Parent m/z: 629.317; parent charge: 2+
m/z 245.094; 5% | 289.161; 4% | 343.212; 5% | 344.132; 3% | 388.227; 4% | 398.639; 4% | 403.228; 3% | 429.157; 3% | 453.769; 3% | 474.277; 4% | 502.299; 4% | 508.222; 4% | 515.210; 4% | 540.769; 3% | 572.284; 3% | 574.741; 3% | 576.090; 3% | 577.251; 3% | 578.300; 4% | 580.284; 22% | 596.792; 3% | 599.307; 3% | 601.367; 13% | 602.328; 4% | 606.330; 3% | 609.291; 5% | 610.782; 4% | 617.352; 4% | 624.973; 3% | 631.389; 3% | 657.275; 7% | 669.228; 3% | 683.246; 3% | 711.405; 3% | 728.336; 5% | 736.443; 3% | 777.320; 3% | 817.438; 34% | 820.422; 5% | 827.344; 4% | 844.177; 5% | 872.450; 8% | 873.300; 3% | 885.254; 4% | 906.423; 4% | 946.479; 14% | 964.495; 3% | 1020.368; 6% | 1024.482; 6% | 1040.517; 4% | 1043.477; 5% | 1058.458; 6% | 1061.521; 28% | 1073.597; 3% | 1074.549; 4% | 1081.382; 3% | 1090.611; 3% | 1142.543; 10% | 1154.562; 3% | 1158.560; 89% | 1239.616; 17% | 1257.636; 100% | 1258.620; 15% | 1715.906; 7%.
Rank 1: VPDESEVVVER, secure
Chemical formula: C53H88N14O21
Explained intensity: 53%
Protein match: Protein-glutamine gamma-glutamyltransferase E (TGM3, Q08188)
Location: 578-588
Precursor neutral mass: 1256.619 Da
Residues the ladder does not order: S5-E6, V9-R11
Assignments: 403.228 y3, 502.299 y4, 601.367 y5, 657.275 b6, 817.438 y7, 946.479 y8, 1061.521 y9, 1158.560 y10, 1257.636 p

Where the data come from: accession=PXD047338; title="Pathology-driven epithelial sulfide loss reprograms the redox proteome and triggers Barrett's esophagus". Species of origin: Homo sapiens. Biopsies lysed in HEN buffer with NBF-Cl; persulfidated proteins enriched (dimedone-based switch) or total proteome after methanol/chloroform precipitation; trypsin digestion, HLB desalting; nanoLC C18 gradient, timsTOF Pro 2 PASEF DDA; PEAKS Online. Recorded for this sample: material: esophageal biopsy. The proteins underwent trypsin digestion. Tandem mass spectra were obtained on timsTOF Pro 2.